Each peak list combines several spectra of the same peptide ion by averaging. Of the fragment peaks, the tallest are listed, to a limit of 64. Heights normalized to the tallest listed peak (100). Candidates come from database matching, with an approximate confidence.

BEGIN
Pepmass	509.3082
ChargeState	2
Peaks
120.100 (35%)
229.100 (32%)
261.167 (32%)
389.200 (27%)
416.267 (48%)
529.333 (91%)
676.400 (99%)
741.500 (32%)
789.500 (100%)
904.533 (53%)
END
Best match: LDIFLQLR 0.99
Theoretical neutral mass: 1016.6019 Da
Intensity explained: 71%
Bond coverage: 5 of 7
Protein: Kalirin (Kalrn, P97924)
Location: 747-754
Organism: Rattus norvegicus
Order not shown by the fragments: Q6-R8
Marked peaks: [(789.500, "y6"), (676.400, "y5"), (529.333, "y4"), (904.533, "y7"), (416.267, "y3")]

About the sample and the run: The sample under study is from Rattus norvegicus. Fragmentation type: CID.